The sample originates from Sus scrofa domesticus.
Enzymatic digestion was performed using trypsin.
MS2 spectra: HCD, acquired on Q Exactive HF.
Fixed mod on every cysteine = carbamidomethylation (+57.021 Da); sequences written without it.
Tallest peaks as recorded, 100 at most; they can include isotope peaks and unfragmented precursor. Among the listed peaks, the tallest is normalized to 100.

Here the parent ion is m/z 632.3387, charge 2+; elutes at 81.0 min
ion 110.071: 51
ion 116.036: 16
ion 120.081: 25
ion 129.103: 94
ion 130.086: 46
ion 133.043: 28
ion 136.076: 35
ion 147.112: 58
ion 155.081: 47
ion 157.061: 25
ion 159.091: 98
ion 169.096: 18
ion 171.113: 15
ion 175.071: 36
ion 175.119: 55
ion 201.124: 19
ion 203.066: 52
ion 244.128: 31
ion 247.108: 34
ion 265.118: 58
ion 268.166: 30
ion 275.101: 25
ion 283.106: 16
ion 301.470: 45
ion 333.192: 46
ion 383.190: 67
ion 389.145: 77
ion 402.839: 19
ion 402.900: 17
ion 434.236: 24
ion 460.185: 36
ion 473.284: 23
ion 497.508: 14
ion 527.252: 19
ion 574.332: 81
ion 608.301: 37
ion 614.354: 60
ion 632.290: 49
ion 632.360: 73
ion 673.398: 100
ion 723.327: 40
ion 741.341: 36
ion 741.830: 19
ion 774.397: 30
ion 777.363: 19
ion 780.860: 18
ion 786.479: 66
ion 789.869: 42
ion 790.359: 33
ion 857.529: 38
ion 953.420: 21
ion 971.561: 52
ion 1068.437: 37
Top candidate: EYNALVTQGLR, very high
Modifications: none
Matched intensity: 30%
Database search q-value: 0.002
Stretches of unproven order: E1-Y2, Q8-L10
Fragment ions: Y immonium = 136.076, y1 = 175.119, a2 = 265.118, b2-H2O = 275.101, b3-H2O = 389.145, b4-H2O = 460.185, y4 = 473.284, y5 = 574.332, y6 = 673.398, y7 = 786.479, y8 = 857.529, y9 = 971.561